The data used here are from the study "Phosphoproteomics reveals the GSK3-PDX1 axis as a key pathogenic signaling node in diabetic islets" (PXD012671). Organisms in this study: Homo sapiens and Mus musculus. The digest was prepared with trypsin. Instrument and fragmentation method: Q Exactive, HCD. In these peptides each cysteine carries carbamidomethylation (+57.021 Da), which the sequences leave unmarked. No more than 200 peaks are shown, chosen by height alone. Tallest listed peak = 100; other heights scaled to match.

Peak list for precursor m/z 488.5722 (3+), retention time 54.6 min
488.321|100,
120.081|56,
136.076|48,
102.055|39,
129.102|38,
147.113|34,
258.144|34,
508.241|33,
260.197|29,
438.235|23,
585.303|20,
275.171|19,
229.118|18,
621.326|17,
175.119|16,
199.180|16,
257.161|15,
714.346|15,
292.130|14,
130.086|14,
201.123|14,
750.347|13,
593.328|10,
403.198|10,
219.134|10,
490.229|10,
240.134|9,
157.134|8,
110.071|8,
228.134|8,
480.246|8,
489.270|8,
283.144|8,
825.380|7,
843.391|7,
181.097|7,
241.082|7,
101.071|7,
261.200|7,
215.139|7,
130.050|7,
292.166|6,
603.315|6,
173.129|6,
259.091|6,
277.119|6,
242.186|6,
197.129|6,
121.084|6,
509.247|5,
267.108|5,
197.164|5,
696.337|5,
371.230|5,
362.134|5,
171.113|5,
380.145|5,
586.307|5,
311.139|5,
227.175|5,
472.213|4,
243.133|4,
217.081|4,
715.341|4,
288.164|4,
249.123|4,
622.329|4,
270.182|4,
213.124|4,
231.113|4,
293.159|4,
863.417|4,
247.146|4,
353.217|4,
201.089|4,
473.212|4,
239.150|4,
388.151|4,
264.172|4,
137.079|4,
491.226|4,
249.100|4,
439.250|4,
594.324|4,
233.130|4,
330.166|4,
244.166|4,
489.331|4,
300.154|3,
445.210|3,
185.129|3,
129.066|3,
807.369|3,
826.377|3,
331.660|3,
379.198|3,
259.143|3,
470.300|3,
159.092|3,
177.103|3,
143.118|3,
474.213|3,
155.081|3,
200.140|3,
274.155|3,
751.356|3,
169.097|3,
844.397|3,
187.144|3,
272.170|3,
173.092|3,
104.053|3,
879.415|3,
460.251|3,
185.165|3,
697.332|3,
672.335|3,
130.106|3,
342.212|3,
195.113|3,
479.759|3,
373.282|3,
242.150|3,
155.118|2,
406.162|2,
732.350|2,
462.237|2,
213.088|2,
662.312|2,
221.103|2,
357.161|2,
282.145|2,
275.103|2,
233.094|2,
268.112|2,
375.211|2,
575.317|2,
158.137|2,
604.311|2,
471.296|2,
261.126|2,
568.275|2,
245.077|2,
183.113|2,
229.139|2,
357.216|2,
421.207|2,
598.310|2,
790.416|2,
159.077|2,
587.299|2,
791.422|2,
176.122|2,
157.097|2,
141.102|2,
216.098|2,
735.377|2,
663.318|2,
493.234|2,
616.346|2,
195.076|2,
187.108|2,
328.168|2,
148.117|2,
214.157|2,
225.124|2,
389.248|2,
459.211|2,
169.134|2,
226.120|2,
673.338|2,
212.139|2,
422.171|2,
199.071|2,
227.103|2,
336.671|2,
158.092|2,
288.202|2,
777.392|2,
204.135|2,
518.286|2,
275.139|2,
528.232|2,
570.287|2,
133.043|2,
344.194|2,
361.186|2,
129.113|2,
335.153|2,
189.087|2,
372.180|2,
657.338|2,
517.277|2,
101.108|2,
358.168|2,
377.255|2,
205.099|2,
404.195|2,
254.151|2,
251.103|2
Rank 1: KYSEIEEFYQK
Assignment confidence: 0.99
PTMs: none
Mass error: -2.2 ppm
Bond coverage: 9 of 10
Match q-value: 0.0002
Order not shown by the fragments: K1-Y2
Peak labels: 101.071: immonium Q, 101.108: a1+, 102.055: immonium E, 120.081: immonium F, 121.084: immonium F M+1, 129.102: y1-H2O+, 130.086: y1-NH3+, 136.076: immonium Y, 137.079: immonium Y M+1, 147.113: y1+, 148.117: y1+ M+1, 181.097: b3-H2O++, 189.087: internal-SE-CO, 199.071: internal-SE-H2O, 215.139: internal-EI-CO, 217.081: internal-SE, 225.124: internal-EI-H2O, 233.094: internal-YS-H2O, 241.082: internal-EE-H2O, 243.133: internal-EI, 249.123: internal-EF-CO, 251.103: internal-YS, 257.161: y2-H2O+, 258.144: y2-NH3+, 259.091: internal-EE, 264.172: a2+, 274.155: b2-H2O+, 275.139: b2-NH3+, 275.171: y2+, 277.119: internal-EF, 283.144: internal-FY-CO, 292.130: internal-YQ, 292.166: b2+, 293.159: y4++, 311.139: internal-FY, 330.166: internal-SEI, 361.186: b3-H2O+, 362.134: internal-YSE-H2O, 372.180: internal-EIE, 379.198: b3+, 380.145: internal-YSE, 388.151: internal-EEF-H2O, 406.162: internal-EEF, 421.207: y3-NH3+, 438.235: y3+, 459.211: internal-SEIE, 480.246: a4+, 490.229: b4-H2O+, 493.234: internal-YSEI, 508.241: b4+, 509.247: b4+ M+1, 568.275: y4-NH3+, 585.303: y4+, 586.307: y4+ M+1, 593.328: a5+, 603.315: b5-H2O+, 621.326: b5+, 622.329: b5+ M+1, 696.337: y5-H2O+, 714.346: y5+, 732.350: b6-H2O+, 825.380: y6-H2O+, 826.377: y6-H2O+ M+1, 843.391: y6+, 844.397: y6+ M+1, 879.415: b7+